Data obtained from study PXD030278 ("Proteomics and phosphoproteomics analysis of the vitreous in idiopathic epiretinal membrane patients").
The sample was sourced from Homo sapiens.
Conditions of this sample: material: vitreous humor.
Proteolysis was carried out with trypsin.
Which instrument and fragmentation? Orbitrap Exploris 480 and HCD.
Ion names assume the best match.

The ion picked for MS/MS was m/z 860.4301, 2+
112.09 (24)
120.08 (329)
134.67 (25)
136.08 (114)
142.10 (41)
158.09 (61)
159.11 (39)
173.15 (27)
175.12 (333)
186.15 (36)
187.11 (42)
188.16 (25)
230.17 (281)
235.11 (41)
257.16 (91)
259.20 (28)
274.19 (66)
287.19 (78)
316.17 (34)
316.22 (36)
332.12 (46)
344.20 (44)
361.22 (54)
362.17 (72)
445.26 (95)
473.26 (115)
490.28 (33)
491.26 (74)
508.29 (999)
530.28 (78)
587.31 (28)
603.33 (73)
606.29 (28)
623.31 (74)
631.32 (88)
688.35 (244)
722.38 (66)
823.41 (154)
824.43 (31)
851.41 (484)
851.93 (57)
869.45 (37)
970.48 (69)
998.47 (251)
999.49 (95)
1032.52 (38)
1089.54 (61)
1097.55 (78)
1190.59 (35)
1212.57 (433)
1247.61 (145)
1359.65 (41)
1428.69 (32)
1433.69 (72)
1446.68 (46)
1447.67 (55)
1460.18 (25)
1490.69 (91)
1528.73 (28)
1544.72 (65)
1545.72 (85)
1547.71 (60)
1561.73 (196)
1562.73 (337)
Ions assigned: 175.12 is y1 +R, 274.19 is y2 +V, 361.22 is y3 +S, 508.29 is y4 +F, 623.31 is y5 +D, 722.38 is y6 +V, 869.45 is y7 +F, 1032.52 is y8 +Y, 1089.54 is y9 +G, 1190.59 is y10 +T, 1247.61 is y11 +G, 1433.69 is y13 +GE, 287.19 is b1 +(+229.16)-G, 473.26 is b3 +GE, 530.28 is b4 +G, 631.32 is b5 +T, 688.35 is b6 +G, 851.41 is b7 +Y, 998.47 is b8 +F, 1097.55 is b9 +V, 1212.57 is b10 +D, 1359.65 is b11 +F, 1446.68 is b12 +S, 158.09 is y1-NH3, 257.16 is y2-NH3, 344.20 is y3-NH3, 490.28 is y4-H2O, 491.26 is y4-NH3, 606.29 is y5-NH3, 259.20 is a1, 316.22 is a2, 445.26 is a3, 603.33 is a5, 970.48 is a8, 159.11 is internal-SV-CO, 187.11 is internal-SV, 235.11 is internal-FS, 362.17 is internal-FVD, 112.09 is imm. R-NH3, 120.08 is imm. F, 136.08 is imm. Y, 230.17 is tag ion
Hits:
1. (+229.16)-GGEGTGYFVDFSVR [firm]
Molecular formula: C75[13C]4H115N18[15N]O24; Mass error: -0.6 ppm; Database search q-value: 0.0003; Protein: Histidine-rich glycoprotein (HRG, P04196); Location: 188-201; Organism: Homo sapiens; Measured neutral mass: 1718.846 Da; Residues the ladder does not order: G2-E3